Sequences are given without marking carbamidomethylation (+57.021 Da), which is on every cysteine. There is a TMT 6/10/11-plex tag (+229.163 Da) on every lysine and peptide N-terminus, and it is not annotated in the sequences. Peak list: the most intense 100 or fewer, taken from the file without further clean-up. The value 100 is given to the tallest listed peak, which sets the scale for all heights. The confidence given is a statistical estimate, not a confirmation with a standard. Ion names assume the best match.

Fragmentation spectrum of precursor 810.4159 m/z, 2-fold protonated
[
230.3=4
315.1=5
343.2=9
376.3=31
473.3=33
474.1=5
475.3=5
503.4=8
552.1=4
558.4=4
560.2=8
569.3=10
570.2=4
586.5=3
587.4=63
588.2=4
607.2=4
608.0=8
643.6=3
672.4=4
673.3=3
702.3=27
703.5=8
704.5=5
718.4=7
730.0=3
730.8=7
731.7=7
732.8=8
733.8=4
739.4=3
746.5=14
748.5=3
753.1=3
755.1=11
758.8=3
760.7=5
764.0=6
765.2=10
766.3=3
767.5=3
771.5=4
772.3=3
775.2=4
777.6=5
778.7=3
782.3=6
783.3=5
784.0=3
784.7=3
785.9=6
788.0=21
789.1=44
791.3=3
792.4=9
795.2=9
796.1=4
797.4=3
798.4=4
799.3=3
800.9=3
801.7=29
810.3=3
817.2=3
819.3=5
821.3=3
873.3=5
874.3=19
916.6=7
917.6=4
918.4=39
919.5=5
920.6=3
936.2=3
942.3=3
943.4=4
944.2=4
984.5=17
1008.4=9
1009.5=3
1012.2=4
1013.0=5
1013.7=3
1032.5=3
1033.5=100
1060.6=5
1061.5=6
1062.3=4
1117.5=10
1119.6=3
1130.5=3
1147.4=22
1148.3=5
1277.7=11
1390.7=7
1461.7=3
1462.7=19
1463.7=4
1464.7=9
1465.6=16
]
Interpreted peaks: a1 = 315.1 | b1 = 343.2 | y1 = 376.3 | y2 = 473.3 | y2 isotope = 474.1 | a2 = 475.3 | b2 = 503.4 | b3 = 560.2 | y3-H2O = 569.3 | y3-H2O isotope = 570.2 | y3 = 587.4 | y3 isotope = 588.2 | y4 = 702.3 | y4 isotope = 703.5 | a4 = 718.4 | b4 = 746.5 | p-H2O++ = 801.7 | y6 = 874.3 | b6 = 918.4 | b6 isotope = 919.5 | b7 = 1033.5 | y7 = 1060.6 | y8 = 1117.5 | b8-NH3 = 1130.5 | b8 = 1147.4 | b8 isotope = 1148.3 | y9 = 1277.7
Peptide call: LCGWGDDNPK
Certainty: 99%
Next best: none found
Chemical formula: C65[13C]8H112N16[15N]2O21S
Share of listed intensity explained: 54%
Bond coverage: 8 of 9
Measured neutral mass: 1618.817 Da

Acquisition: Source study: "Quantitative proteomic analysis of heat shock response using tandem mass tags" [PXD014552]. The biological source of the sample is Saccharomyces cerevisiae. Reduction (TCEP), alkylation (iodoacetamide), chloroform-methanol cleanup, trypsin digestion, Sep-Pak desalting, TMT 2-plex labelling, basic-pH C18 fractionation into super-fractions, nano-LC C18 on Orbitrap Fusion/Lumos with CID MS2 ion trap and SPS-HCD MS3 (multinotch). Sample conditions: run type: fraction series; method: TMT 2-plex, multinotch SPS-MS3, Orbitrap Fusion; fraction: super-fraction 5. Expect fragment mass errors of up to 0.5 m/z.